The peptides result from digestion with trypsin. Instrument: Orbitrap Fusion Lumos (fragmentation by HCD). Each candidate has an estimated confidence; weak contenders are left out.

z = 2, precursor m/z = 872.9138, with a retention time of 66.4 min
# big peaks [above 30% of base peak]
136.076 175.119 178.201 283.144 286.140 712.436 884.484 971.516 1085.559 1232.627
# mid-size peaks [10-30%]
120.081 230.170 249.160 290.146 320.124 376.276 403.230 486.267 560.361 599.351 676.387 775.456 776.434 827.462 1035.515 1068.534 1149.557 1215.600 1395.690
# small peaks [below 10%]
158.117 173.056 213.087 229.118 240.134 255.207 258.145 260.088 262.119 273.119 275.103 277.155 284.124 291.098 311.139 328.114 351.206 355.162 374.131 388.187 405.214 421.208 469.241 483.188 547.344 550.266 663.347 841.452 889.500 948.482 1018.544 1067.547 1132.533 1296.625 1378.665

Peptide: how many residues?
Its length is 15 residues.

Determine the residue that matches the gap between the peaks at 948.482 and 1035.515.
A gap of 87.033 fits serine (S), residue mass 87.032.

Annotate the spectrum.
  120.081 F immonium
  136.076 Y immonium
  173.056 b2
  175.119 y1
  258.145 a3
  260.088 int(SGD)
  273.119 y2-NH3
  286.140 b3
  290.146 y2
  374.131 int(NSGD)
  403.230 y3
  486.267 y4-CH4SO
  550.266 y4
  599.351 y5-CH4SO
  663.347 y5
  712.436 y6-CH4SO
  776.434 y6
  827.462 y7-CH4SO
  884.484 y8-CH4SO
  948.482 y8
  971.516 y9-CH4SO
  1035.515 y9
  1085.559 y10-CH4SO
  1132.533 y10-NH3
  1149.557 y10
  1232.627 y11-CH4SO
  1296.625 y11
  1395.690 y12-CH4SO

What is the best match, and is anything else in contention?
GDIYFNSGDLLM[Oxidation]IDR - almost certain

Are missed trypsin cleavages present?
Missed cleavages: none.

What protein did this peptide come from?
Long-chain fatty acid transport protein 2 (Slc27a2, O35488), residues 457 to 471.

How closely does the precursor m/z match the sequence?
The theoretical value, m/z 872.9142, yields a relative error of -0.4 ppm.